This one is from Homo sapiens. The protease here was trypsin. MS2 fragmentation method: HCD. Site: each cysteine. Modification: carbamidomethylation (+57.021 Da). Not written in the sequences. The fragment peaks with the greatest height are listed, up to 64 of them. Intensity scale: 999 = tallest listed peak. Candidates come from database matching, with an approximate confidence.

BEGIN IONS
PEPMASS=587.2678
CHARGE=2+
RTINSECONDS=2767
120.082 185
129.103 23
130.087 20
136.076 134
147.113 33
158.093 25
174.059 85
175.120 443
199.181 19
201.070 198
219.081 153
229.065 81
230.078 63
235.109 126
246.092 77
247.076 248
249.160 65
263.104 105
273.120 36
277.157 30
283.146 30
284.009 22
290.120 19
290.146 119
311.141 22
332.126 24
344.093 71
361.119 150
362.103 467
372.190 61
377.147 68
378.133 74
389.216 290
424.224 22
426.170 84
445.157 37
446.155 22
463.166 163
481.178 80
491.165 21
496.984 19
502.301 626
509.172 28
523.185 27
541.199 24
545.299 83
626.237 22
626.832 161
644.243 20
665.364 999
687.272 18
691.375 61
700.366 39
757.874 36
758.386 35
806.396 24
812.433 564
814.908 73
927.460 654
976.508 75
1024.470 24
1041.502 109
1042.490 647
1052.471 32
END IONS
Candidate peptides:
1. MN(+0.98)DFYIVDR (0.99)
Modified residues: deamidation on N2
Formula: C52H76N12O17S
Precursor mass error: +3.3 ppm
Share of listed intensity explained: 78%
Source protein: Anoctamin-6 (ANO6, Q4KMQ2)
Taxon: Homo sapiens
Observed mass: 1172.521 Da
Annotation: 120.082 (imm(F)), 136.076 (imm(Y)), 158.093 (y1-17), 175.120 (y1), 219.081 (a2), 229.065 (b2-18), 235.109 (int(DF-28)), 247.076 (b2), 249.160 (int(YI-28)), 263.104 (int(DF)), 273.120 (y2-17), 277.157 (int(YI)), 283.146 (int(FY-28)), 290.146 (y2), 311.141 (int(FY)), 344.093 (b3-18), 362.103 (b3), 372.190 (y3-17), 378.133 (int(N(+0.98)DF)), 389.216 (y3), 424.224 (int(FYI)), 426.170 (int(DFY)), 481.178 (a4), 491.165 (b4-18), 502.301 (y4), 509.172 (b4), 665.364 (y5), 812.433 (y6), 927.460 (y7), 1024.470 (y8-18), 1042.490 (y8)